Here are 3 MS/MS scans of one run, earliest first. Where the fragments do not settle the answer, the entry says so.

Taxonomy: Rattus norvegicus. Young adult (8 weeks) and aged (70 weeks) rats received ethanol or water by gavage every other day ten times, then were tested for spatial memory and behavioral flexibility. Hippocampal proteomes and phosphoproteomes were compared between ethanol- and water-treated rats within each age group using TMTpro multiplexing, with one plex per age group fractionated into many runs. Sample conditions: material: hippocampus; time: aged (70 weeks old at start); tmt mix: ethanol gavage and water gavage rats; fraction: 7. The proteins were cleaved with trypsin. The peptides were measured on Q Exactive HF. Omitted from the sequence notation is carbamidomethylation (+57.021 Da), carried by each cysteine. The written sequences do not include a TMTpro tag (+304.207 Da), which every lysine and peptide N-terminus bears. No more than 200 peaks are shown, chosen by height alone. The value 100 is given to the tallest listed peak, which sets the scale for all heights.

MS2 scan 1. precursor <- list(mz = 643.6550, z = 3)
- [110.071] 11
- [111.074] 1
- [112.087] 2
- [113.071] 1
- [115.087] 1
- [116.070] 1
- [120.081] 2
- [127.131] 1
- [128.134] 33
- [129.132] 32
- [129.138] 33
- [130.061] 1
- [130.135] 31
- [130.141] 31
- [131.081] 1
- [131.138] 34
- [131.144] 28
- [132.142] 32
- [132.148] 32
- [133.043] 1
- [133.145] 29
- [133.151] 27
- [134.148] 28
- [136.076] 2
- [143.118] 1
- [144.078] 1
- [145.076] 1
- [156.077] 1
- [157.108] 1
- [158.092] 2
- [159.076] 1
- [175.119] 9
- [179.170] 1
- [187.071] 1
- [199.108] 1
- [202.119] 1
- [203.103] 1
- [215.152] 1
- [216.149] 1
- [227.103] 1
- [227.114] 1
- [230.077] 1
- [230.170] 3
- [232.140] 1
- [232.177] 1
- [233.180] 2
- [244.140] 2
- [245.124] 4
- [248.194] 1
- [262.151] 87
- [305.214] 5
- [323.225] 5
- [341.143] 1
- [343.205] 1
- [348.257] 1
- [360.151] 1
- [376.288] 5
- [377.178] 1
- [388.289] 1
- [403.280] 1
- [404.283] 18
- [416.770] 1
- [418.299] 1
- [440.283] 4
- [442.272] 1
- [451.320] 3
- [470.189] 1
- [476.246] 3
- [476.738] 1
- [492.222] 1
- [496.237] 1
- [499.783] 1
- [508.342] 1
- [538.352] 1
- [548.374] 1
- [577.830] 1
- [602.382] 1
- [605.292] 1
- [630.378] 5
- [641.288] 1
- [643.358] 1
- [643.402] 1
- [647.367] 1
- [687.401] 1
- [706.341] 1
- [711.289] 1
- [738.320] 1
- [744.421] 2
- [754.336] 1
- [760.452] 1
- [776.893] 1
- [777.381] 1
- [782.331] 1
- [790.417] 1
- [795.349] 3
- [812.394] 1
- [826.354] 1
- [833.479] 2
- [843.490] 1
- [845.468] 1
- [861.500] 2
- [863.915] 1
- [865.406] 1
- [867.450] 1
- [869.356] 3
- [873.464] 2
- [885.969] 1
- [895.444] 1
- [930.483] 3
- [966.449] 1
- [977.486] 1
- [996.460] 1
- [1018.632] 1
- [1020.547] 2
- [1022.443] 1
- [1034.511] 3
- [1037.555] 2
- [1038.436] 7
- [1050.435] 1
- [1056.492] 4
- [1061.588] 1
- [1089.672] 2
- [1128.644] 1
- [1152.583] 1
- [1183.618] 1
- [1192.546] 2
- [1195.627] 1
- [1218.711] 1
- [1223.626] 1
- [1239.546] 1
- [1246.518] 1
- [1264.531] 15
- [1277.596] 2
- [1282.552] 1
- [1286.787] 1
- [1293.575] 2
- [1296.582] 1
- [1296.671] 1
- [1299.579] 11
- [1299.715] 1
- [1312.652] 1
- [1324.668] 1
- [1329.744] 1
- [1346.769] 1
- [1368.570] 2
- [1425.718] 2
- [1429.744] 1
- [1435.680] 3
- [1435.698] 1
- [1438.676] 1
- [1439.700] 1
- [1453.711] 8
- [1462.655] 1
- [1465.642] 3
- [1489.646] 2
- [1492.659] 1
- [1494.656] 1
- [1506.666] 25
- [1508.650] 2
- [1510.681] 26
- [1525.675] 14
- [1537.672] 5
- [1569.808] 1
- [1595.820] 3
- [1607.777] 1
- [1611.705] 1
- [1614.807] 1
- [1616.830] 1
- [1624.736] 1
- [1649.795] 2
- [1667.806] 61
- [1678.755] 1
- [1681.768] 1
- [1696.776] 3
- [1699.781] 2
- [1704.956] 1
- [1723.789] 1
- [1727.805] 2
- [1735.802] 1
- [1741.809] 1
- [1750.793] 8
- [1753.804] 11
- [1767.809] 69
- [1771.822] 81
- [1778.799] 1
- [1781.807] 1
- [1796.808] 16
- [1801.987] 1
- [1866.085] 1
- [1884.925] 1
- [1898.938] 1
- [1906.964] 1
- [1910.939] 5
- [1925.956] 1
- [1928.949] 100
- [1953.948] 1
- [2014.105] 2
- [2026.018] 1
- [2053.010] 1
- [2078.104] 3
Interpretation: VPEGGEGISATEVDSR + a sodium ion in place of a proton (+21.982 Da) (site open)
Estimated probability: 0.90
Protein's organism: Rattus norvegicus
Identified fragments: {"112.09": "R-NH3 immonium", "127.13": "reporter", "128.13": "reporter", "129.13": "reporter", "129.14": "reporter", "130.14": "reporter", "130.14": "reporter", "131.14": "reporter", "131.14": "reporter", "132.14": "reporter", "132.15": "reporter", "133.15": "reporter", "133.15": "reporter", "134.15": "reporter", "157.11": "y1-H2O", "158.09": "y1-NH3", "175.12": "y1", "244.14": "y2-H2O", "245.12": "y2-NH3", "262.15": "y2", "305.21": "intact tag", "341.14": "internal PEGG", "360.15": "y3-NH3", "376.29": "a1", "377.18": "y3", "404.28": "b1", "476.25": "y4", "602.38": "a3", "605.29": "y5", "630.38": "b3", "641.29": "y13-H2O 2+", "687.40": "b4", "706.34": "y6", "744.42": "b5", "754.34": "y15-H2O 2+", "777.38": "y7", "867.45": "a6", "895.44": "b6", "977.49": "y9", "1034.51": "y10", "1152.58": "b9", "1195.63": "a10", "1223.63": "b10", "1282.55": "y13-NH3", "1296.67": "a11", "1299.58": "y13", "1324.67": "b11", "1425.72": "a12", "1435.70": "b12-H2O", "1453.71": "b12", "1508.65": "y15-NH3", "1525.68": "y15", "1649.80": "b14-H2O", "1667.81": "b14", "1928.95": "precursor"}

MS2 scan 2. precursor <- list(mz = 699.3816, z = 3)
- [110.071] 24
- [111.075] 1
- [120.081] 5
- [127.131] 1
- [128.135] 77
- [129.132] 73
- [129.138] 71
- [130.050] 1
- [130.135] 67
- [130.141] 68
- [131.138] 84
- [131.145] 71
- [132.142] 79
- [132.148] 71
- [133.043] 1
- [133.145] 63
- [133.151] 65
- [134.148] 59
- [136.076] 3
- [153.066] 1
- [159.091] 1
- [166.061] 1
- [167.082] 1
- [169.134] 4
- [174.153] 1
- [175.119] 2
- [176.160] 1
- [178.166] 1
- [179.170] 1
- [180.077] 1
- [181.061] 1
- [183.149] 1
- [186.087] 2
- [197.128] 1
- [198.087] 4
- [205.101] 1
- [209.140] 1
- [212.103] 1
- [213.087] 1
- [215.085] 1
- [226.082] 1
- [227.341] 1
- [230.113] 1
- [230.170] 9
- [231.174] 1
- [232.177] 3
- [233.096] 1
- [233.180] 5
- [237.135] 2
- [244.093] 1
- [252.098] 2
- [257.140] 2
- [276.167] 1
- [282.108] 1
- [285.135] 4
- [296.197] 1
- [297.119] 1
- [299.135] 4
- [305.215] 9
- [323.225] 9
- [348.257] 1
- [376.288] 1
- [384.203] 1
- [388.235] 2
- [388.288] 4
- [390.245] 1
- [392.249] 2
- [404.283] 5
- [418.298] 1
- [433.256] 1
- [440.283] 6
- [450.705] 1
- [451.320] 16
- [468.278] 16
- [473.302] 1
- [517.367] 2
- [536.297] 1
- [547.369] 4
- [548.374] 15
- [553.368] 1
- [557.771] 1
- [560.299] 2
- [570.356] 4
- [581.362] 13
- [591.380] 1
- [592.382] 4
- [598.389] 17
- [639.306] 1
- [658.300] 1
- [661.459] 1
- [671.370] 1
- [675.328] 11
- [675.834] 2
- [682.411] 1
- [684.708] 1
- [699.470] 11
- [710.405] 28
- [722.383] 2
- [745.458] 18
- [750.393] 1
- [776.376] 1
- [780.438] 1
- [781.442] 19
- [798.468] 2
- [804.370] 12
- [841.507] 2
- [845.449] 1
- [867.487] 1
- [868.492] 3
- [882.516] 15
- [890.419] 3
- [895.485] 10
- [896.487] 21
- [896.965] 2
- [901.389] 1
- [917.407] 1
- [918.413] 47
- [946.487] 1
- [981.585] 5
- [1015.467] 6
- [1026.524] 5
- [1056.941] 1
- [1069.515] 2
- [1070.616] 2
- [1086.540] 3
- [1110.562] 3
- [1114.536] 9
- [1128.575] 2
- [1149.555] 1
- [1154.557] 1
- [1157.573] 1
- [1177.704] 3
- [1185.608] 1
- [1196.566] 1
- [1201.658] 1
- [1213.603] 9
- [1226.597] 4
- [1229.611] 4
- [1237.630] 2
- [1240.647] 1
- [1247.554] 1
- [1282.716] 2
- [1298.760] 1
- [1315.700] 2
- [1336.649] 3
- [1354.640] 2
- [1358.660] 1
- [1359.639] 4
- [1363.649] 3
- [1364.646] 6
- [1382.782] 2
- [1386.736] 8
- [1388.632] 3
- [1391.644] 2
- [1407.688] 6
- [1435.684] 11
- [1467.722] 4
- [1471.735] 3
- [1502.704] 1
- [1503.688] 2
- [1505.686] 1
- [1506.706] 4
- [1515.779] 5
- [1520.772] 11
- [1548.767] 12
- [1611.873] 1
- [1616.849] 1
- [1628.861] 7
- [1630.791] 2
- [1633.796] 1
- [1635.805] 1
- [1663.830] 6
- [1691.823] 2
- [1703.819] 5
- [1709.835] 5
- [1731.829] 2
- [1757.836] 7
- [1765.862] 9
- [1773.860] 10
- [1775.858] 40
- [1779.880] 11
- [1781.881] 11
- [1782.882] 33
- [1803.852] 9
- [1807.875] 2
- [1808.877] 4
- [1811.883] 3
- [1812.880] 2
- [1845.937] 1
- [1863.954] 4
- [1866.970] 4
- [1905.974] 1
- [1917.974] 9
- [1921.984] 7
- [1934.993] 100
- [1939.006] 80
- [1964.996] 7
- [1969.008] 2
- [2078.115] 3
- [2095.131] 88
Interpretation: unassigned

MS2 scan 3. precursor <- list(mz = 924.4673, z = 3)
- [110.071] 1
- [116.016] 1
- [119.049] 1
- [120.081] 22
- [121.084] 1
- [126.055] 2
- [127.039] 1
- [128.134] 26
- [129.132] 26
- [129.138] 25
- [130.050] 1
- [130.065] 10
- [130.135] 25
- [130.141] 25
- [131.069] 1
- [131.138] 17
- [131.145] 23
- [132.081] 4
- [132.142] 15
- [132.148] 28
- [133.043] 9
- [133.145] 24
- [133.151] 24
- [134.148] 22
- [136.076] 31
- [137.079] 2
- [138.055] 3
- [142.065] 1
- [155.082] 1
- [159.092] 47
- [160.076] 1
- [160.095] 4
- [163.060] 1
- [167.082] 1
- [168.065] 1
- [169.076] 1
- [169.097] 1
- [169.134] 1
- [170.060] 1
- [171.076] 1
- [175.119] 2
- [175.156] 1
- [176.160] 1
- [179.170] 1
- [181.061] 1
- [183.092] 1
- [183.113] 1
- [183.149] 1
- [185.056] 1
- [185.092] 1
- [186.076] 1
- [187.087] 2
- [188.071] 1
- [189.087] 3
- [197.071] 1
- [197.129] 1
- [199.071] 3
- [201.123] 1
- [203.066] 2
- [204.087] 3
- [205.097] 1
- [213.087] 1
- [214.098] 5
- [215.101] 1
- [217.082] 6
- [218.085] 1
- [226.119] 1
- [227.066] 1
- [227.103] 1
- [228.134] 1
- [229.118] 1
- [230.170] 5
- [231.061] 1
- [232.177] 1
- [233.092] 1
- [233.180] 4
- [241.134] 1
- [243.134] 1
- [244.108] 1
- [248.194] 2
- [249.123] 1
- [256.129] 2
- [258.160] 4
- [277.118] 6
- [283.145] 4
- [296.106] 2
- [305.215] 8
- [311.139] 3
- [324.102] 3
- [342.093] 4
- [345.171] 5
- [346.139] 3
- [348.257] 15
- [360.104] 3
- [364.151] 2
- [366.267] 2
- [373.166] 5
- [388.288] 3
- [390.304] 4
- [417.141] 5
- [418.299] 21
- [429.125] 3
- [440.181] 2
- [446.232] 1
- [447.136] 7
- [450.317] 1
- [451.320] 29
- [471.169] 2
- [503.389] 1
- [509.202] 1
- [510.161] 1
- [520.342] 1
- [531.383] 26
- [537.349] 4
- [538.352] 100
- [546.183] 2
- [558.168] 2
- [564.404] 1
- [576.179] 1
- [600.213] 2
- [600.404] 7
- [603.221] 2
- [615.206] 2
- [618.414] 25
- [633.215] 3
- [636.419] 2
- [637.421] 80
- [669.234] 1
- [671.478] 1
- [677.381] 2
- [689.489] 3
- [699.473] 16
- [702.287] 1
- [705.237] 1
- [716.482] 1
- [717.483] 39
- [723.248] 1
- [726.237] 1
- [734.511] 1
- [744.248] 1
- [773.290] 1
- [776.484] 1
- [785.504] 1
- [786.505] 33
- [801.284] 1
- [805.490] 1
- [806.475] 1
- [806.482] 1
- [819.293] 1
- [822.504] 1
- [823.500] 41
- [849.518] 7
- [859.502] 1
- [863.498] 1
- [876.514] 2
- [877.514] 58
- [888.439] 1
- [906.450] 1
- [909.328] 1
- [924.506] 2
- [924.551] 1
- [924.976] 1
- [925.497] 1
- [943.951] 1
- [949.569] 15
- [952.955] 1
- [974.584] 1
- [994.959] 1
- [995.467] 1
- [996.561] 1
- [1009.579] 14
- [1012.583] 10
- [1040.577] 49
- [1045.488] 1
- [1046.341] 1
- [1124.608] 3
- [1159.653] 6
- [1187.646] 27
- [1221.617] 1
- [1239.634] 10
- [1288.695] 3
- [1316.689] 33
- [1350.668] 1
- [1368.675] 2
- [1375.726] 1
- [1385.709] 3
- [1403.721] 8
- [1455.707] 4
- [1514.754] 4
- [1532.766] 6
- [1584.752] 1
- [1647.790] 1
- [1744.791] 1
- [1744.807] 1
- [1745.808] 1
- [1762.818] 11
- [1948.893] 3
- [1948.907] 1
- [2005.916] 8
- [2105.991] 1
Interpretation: LISVCYFESEN[+0.9840]DWWVSK
Estimated probability: 0.99
Modifications: deamidation on N11
Theoretical neutral mass: 2770.3810 Da
Mass error: -0.3 ppm
Share of listed intensity explained: 85%
Protein's organism: Rattus norvegicus
Identified fragments: {"120.08": "F immonium", "121.08": "F immonium M+1", "128.13": "reporter", "129.13": "reporter", "129.14": "reporter", "130.14": "reporter", "130.14": "reporter", "131.14": "reporter", "131.15": "reporter", "132.14": "reporter", "132.15": "reporter", "133.04": "C(cam) immonium", "133.15": "reporter", "133.15": "reporter", "134.15": "reporter", "136.08": "Y immonium", "137.08": "Y immonium M+1", "159.09": "W immonium", "160.10": "W immonium M+1", "183.11": "internal IS-H2O", "189.09": "internal ES-CO", "199.07": "internal ES-H2O", "201.12": "internal IS", "203.07": "internal N[+0.9840]D-CO", "217.08": "internal ES", "218.09": "internal ES M+1", "231.06": "internal N[+0.9840]D", "249.12": "internal FE-CO", "277.12": "internal FE", "283.15": "internal YF-CO", "296.11": "internal CY-CO", "305.22": "intact tag", "311.14": "internal YF", "324.10": "internal CY", "342.09": "internal EN[+0.9840]D-H2O", "345.17": "internal WW-CO", "346.14": "internal FES-H2O", "360.10": "internal EN[+0.9840]D", "364.15": "internal FES", "373.17": "internal WW", "390.30": "a1", "417.14": "internal N[+0.9840]DW", "418.30": "b1", "440.18": "internal YFE", "447.14": "internal SEN[+0.9840]D", "451.32": "y1", "471.17": "internal CYF", "503.39": "a2", "520.34": "y2-H2O", "531.38": "b2", "538.35": "y2", "546.18": "internal EN[+0.9840]DW", "600.21": "internal CYFE", "600.40": "b3-H2O", "603.22": "internal N[+0.9840]DWW", "618.41": "b3", "637.42": "y3", "689.49": "a4", "699.47": "b4-H2O", "717.48": "b4", "805.49": "y4-H2O", "806.48": "y4-NH3", "823.50": "y4", "849.52": "a5", "859.50": "b5-H2O", "877.51": "b5", "1009.58": "y5", "1012.58": "a6", "1040.58": "b6", "1124.61": "y6", "1159.65": "a7", "1187.65": "b7", "1221.62": "y7-H2O", "1239.63": "y7", "1288.70": "a8", "1316.69": "b8", "1350.67": "y8-H2O", "1368.68": "y8", "1375.73": "a9", "1385.71": "b9-H2O", "1403.72": "b9", "1455.71": "y9", "1514.75": "b10-H2O", "1532.77": "b10", "1584.75": "y10", "1647.79": "b11", "1744.81": "b12-H2O", "1745.81": "b12-H2O M+1", "1762.82": "b12", "1948.89": "b13"}